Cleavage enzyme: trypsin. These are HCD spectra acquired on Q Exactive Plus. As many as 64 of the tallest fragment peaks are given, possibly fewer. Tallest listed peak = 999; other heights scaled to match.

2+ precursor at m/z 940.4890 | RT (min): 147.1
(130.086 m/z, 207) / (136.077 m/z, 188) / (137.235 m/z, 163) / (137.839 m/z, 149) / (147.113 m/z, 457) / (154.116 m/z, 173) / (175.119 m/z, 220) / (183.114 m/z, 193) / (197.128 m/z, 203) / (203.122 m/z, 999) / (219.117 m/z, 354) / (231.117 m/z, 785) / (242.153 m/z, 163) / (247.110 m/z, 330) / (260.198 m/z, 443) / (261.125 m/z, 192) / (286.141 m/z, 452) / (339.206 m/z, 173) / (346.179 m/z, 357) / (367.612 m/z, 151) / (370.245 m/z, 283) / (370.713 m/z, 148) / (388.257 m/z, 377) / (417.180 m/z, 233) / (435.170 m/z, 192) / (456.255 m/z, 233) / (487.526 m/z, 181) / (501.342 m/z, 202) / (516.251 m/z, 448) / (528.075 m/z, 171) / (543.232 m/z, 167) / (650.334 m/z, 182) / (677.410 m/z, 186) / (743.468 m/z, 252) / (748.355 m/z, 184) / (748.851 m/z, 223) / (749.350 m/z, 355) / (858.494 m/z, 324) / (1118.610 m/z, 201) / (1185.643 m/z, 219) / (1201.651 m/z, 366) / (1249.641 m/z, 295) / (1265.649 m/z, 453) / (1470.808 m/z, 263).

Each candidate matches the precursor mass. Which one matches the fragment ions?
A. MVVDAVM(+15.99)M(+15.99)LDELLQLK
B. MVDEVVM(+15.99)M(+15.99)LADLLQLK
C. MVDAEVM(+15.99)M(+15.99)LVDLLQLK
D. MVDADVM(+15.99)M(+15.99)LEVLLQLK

Selected: A, MVVDAVM(+15.99)M(+15.99)LDELLQLK. Matched b and y ions stand at 10 for A, 5 for B, 6 for C and 6 for D.

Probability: 99%
Ion assignments: a2 203.122; b2 231.117; y1 147.113; y10 1265.649; int VDA 286.141; b5 516.251; y2 260.198; y3 388.257; y10-CH4SO 1201.651; int VM(+15.99)-CO 219.117; int VM(+15.99) 247.110; y7 858.494; y3-H2O 370.245; y6 743.468; y1-NH3 130.086; y4 501.342; y9 1118.610; int M(+15.99)L 261.125; int LQ 242.153